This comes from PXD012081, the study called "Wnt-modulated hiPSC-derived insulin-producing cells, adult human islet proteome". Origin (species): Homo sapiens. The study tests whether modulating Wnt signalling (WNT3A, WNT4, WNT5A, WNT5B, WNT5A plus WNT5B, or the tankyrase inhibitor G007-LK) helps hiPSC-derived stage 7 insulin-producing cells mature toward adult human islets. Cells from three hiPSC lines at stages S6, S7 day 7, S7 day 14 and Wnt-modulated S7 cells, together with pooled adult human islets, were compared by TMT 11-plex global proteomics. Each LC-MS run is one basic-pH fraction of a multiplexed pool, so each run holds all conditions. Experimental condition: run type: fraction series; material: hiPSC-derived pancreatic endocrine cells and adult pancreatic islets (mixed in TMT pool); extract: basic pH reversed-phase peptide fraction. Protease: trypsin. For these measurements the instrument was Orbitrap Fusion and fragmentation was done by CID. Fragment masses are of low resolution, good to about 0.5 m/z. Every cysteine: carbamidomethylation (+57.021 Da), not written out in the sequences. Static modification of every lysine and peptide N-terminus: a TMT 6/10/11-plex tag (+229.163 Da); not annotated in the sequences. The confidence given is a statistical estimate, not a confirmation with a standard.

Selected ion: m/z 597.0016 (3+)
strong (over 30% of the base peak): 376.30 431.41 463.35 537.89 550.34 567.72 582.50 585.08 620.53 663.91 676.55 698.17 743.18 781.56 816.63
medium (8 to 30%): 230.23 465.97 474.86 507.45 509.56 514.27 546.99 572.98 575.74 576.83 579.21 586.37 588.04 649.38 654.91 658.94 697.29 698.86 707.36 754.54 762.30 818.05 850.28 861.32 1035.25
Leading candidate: GQAYIVSSGFSSK
Posterior probability: 99%
PTMs: only the fixed ones
Calculated mass: 1787.9823 Da
Precursor error: +0.3 ppm
Intensity explained: 47%
Bonds covered: 9 of 12
Protein match: 52 kDa repressor of the inhibitor of the protein kinase (THAP12, O43422)
Location: 327-339
Protein's organism: Homo sapiens
Precursor neutral mass: 1787.983 Da
Order taken from the database: G1-Y4
Ions assigned: 376.30: y1, 431.41: b6++, 463.35: y2, 465.97: b7-H2O++, 474.86: b7++, 509.56: b8-H2O++, 514.27: y8++, 537.89: b9-H2O++, 546.99: b9++, 550.34: y3, 620.53: b10++, 649.38: b4, 654.91: b11-H2O++, 663.91: b11++, 697.29: y4, 707.36: b12++, 754.54: y5, 762.30: b5, 861.32: b6